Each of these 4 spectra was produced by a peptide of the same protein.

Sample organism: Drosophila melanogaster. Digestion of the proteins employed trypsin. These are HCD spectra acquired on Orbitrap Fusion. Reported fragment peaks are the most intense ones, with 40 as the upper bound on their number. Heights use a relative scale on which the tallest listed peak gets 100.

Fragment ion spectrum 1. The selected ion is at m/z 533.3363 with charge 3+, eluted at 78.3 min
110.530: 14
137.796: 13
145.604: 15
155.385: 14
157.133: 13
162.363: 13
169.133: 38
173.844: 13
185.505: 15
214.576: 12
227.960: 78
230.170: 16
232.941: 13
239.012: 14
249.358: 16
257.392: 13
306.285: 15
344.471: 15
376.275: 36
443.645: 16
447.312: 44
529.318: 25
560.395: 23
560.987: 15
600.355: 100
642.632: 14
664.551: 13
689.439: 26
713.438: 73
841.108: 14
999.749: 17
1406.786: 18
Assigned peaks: 376.275 [y1 +K(+229.16)] | 447.312 [y2 +A] | 560.395 [y3 +L] | 689.439 [y4 +E] | 529.318 [b3 +(+229.16)-EGL] | 600.355 [b4 +A] | 713.438 [b5 +L] | 230.170 [cleaved tag]
Shortlist:
1. (+229.16)-EGLALPVELAK(+229.16)	0.99

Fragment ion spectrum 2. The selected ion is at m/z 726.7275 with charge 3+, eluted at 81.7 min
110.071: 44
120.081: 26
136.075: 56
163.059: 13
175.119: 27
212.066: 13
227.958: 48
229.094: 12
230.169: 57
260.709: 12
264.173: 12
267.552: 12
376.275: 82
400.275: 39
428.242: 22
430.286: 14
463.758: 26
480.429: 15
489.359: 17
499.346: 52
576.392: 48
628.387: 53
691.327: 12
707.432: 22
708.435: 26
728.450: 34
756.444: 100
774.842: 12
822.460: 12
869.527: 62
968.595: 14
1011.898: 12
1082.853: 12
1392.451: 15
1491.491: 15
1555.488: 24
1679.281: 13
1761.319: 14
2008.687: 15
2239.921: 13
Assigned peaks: 376.275 [y1 +K(+229.16)] | 489.359 [y2 +I] | 576.392 [y3 +S] | 707.432 [y4 +M] | 822.460 [y5 +D] | 400.275 [b2 +(+229.16)-GL] | 499.346 [b3 +V] | 628.387 [b4 +E] | 756.444 [b5 +Q] | 869.527 [b6 +L] | 968.595 [b7 +V] | 728.450 [a5] | 229.094 [int NN] | 230.169 [cleaved tag]
Shortlist:
1. (+229.16)-GLVEQLVNNC(+57.02)DMSIK(+229.16)	0.99

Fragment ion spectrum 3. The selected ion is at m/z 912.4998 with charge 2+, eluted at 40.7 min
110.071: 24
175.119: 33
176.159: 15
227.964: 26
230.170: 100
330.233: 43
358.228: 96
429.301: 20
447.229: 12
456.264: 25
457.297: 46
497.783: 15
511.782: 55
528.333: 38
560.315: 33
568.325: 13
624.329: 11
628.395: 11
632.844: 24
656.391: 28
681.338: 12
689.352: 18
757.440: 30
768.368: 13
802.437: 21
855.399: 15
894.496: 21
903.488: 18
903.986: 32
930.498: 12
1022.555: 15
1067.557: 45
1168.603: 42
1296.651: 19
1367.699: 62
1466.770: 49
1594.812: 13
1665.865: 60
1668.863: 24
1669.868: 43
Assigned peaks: 175.119 [y1 +R] | 447.229 [y4 +SGQ] | 560.315 [y5 +I] | 689.352 [y6 +E] | 802.437 [y7 +I] | 930.498 [y8 +Q] | 1067.557 [y9 +H] | 1168.603 [y10 +T] | 1296.651 [y11 +Q] | 1367.699 [y12 +A] | 1466.770 [y13 +V] | 358.228 [b1 +(+229.16)-Q] | 457.297 [b2 +V] | 528.333 [b3 +A] | 656.391 [b4 +Q] | 757.440 [b5 +T] | 894.496 [b6 +H] | 1022.555 [b7 +Q] | 511.782 [b7(2+)] | 568.325 [b8(2+) +I] | 632.844 [b9(2+) +E] | 624.329 [b9-NH3(2+)] | 330.233 [a1] | 429.301 [a2] | 628.395 [a4] | 903.488 [parent-H2O(2+)] | 903.986 [parent-NH3(2+)] | 110.071 [imm(H)] | 230.170 [cleaved tag]
Shortlist:
1. (+229.16)-QVAQTHQIEISGQR	0.99

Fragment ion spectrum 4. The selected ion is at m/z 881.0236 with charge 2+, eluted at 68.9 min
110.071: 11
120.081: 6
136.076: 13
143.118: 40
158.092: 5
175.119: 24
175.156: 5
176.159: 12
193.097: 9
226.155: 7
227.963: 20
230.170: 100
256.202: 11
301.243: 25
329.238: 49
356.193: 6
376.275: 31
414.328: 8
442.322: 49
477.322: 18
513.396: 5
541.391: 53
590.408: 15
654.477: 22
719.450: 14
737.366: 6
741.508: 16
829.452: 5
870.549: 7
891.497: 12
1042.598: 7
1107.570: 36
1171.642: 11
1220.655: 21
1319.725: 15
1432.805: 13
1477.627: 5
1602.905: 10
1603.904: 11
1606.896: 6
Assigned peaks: 376.275 [y1 +K(+229.16)] | 477.322 [y2 +T] | 590.408 [y3 +L] | 719.450 [y4 +E] | 891.497 [y6 +GD] | 1107.570 [y8 +SE] | 1220.655 [y9 +I] | 1319.725 [y10 +V] | 1432.805 [y11 +I] | 329.238 [b1 +(+229.16)-V] | 442.322 [b2 +I] | 541.391 [b3 +V] | 654.477 [b4 +I] | 741.508 [b5 +S] | 870.549 [b6 +E] | 1042.598 [b8 +GD] | 1171.642 [b9 +E] | 301.243 [a1] | 414.328 [a2] | 513.396 [a3] | 230.170 [cleaved tag]
Shortlist:
1. (+229.16)-VIVISEGDELTK(+229.16)	0.99

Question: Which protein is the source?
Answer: Replication factor C subunit 3 (RfC38, Q7KLW6).

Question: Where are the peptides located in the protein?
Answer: QVAQTHQIEISGQR (153-166), VIVISEGDELTK (170-181), EGLALPVELAK (242-252), GLVEQLVNNCDMSIK (333-347).

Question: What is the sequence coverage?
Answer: Out of 395 residues, 52; that is 13%.